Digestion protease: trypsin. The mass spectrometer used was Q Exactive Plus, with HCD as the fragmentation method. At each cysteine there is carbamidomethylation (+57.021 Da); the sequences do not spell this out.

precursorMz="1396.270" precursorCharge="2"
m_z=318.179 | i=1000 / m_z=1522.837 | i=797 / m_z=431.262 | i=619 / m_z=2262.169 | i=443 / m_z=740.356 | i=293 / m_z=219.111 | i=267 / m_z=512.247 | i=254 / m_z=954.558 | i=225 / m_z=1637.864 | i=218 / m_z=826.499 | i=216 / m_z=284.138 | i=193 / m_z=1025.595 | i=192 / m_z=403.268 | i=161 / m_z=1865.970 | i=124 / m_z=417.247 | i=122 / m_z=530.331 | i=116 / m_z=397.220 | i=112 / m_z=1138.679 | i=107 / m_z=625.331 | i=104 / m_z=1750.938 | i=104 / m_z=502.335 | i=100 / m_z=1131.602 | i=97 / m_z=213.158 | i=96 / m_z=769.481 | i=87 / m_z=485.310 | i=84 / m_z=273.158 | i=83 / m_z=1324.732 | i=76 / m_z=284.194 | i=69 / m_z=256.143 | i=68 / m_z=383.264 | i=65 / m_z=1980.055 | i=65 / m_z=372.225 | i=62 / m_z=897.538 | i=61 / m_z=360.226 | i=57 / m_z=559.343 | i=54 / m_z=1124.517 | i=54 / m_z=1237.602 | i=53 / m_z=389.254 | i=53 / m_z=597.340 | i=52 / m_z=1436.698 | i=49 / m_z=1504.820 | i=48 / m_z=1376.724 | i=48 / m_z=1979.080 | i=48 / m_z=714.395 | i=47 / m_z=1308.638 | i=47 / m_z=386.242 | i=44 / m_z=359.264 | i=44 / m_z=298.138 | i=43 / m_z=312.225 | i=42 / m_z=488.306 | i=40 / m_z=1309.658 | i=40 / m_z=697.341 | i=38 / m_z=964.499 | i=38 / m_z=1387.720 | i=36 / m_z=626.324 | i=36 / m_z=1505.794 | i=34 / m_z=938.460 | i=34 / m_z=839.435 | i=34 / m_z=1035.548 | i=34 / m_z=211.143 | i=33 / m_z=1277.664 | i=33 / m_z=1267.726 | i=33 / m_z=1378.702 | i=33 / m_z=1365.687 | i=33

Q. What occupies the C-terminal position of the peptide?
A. K = lysine.

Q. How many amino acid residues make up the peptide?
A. It contains 27 residues.

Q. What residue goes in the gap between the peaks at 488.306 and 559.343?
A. The separation is 71.037, consistent with alanine (A) at residue mass 71.037.

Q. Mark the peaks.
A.
211.143	internal PI
213.158	internal VL
219.111	b2
256.143	internal PW-CO
284.138	internal PW
312.225	internal VLV
318.179	b3
359.264	y3
360.226	internal FVL
397.220	internal PWL
403.268	a4
431.262	b4
488.306	y4
502.335	a5
512.247	internal PWLD
530.331	b5
559.343	y5
625.331	internal PWLDI
740.356	internal PWLDID
769.481	y7
826.499	y8
897.538	y9
954.558	y10
1025.595	y11
1131.602	y22++
1138.679	y12
1267.726	y13
1324.732	y14
1504.820	y16-H2O
1505.794	y16-NH3
1522.837	y16
1637.864	y17
1750.938	y18
1865.970	y19
1979.080	y20
2262.169	y22

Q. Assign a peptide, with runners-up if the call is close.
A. AFVLVPWLDIDPTGEIAGAGPIAELVK 0.99

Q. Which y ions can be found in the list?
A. y3, y4, y5, y7, y8, y9, y10, y11, y12, y13, y14, y16, y17, y18, y19, y20 and y22.

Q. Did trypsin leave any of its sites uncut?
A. No site was missed.

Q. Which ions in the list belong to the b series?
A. b2, b3, b4 and b5.

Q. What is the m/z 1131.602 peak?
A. m/z 1131.602 is identified as y22++, representing the last 22 residues (PWLDIDPTGEIAGAGPIAELVK), charge 2+.